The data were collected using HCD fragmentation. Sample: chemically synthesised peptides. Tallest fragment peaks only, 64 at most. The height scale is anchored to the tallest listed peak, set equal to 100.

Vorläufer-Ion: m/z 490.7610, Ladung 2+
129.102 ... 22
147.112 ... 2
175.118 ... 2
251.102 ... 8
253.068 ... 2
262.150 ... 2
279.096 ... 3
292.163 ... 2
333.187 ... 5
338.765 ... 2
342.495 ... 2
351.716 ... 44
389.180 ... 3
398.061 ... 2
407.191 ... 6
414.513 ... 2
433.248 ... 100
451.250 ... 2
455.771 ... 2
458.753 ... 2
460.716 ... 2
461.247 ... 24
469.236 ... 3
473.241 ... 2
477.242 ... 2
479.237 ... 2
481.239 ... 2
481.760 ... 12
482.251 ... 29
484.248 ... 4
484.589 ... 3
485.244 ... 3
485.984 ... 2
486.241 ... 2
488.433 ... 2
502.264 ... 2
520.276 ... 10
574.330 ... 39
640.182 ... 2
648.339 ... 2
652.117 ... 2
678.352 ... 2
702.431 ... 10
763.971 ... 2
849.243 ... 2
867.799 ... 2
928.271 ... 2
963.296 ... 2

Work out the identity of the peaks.
175.118 y1 +R | 262.150 y2 +S | 333.187 y3 +A | 461.247 y4 +Q | 574.330 y5 +I | 702.431 y6 +K | 351.716 y6++ | 433.248 y7++ +Y | 279.096 b2 +DY | 407.191 b3 +K | 520.276 b4 +I | 648.339 b5 +Q | 389.180 b3-H2O | 502.264 b4-H2O | 251.102 a2 | 481.760 prec-H2O++ | 482.251 prec-NH3++ | 292.163 int. YK

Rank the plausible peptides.
* DYKIQASR | 99%

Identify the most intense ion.
Peak at m/z 433.248, assigned y7++: the last 7 residues (YKIQASR), charge 2+.